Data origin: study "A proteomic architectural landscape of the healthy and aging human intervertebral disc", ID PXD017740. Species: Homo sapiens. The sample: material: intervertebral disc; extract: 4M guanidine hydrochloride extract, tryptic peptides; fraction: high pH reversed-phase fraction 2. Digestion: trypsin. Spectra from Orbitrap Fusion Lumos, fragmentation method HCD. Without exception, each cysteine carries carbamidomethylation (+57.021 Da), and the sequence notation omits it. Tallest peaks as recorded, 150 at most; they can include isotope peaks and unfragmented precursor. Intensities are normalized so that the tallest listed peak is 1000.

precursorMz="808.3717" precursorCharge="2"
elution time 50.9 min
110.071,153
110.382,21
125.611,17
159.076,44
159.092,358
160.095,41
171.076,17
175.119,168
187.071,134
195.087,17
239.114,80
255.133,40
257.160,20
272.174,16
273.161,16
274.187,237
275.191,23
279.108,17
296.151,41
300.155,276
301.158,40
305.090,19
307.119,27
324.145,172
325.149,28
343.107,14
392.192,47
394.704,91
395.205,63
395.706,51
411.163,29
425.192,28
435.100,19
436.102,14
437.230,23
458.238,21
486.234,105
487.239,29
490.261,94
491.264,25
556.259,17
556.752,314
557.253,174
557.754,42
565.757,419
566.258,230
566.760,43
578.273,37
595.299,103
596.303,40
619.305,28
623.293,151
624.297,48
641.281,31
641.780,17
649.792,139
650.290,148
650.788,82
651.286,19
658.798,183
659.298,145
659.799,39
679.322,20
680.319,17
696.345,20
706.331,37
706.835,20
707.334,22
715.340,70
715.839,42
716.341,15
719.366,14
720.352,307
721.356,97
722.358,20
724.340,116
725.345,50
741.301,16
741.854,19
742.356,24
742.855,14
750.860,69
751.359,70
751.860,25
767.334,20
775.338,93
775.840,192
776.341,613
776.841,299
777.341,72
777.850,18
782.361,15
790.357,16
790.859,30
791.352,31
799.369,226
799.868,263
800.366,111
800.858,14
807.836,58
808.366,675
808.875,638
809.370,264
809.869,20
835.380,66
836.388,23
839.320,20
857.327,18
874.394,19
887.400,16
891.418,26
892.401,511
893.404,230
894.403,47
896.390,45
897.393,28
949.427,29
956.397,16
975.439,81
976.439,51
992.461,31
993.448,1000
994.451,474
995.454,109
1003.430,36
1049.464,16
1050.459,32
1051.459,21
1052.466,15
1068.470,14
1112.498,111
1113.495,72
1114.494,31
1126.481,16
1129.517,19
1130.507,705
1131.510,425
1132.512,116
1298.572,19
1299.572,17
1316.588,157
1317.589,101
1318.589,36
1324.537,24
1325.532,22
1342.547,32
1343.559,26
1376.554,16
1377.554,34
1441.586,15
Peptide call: N(deam)ALWHTGDTESQ(deam)VR
Reliability: very strong
PTMs: deamidation on N1 and deamidation on Q12
Cleavages seen: 12 of 13
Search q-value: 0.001
Order not fixed by the main ion series: S11-Q12
What each peak is: 110.07 Imm-H, 159.08 a2, 159.09 Imm-W, 160.10 Imm-W isotope, 175.12 y1, 187.07 b2, 239.11 int(HT), 257.16 y2-NH3, 274.19 y2, 275.19 y2 isotope, 296.15 int(WH-CO), 300.16 b3, 301.16 b3 isotope, 324.15 int(WH), 325.15 int(WH) isotope, 411.16 int(HTGD), 425.19 int(WHT), 437.23 int(LWH), 458.24 a4, 486.23 b4, 487.24 b4 isotope, 490.26 y4, 491.26 y4 isotope, 556.75 y10-H2O 2+, 557.25 y10-H2O 2+ isotope, 557.75 y10-H2O 2+ 2nd isotope, 565.76 y10 2+, 566.26 y10 2+ isotope, 566.76 y10 2+ 2nd isotope, 595.30 a5, 596.30 a5 isotope, 619.31 y5, 623.29 b5, 624.30 b5 isotope, 649.79 y11-H2O 2+, 650.29 y11-NH3 2+, 650.79 y11-NH3 2+ isotope, 651.29 y11-NH3 2+ 2nd isotope, 658.80 y11 2+, 659.30 y11 2+ isotope, 659.80 y11 2+ 2nd isotope, 696.35 a6, 706.33 b6-H2O, 707.33 b6-H2O isotope, 715.34 y12 2+, 715.84 y12 2+ isotope, 716.34 y12 2+ 2nd isotope, 720.35 y6, 721.36 y6 isotope, 722.36 y6 2nd isotope, 724.34 b6, 725.35 b6 isotope, 741.85 y13-H2O 2+, 742.36 y13-H2O 2+ isotope, 742.86 y13-H2O 2+ 2nd isotope, 750.86 y13 2+, 751.36 y13 2+ isotope, 751.86 y13 2+ 2nd isotope, 799.37 p-H2O 2+, 799.87 p-H2O 2+ isotope, 800.37 p-H2O 2+ 2nd isotope, 808.37 p 2+, 808.88 p 2+ isotope, 809.37 p 2+ 2nd isotope, 809.87 p 2+ 3rd isotope, 835.38 y7, 836.39 y7 isotope, 874.39 y8-H2O, 892.40 y8, 893.40 y8 isotope, 894.40 y8 2nd isotope, 896.39 b8, 897.39 b8 isotope, 975.44 y9-H2O, 976.44 y9-H2O isotope, 993.45 y9, 994.45 y9 isotope, 995.45 y9 2nd isotope, 1112.50 y10-H2O, 1113.50 y10-H2O isotope, 1114.49 y10-H2O 2nd isotope, 1126.48 b10, 1130.51 y10, 1131.51 y10 isotope, 1132.51 y10 2nd isotope, 1298.57 y11-H2O, 1299.57 y11-H2O isotope, 1316.59 y11, 1317.59 y11 isotope, 1318.59 y11 2nd isotope, 1324.54 b12-H2O, 1325.53 b12-H2O isotope, 1342.55 b12, 1343.56 b12 isotope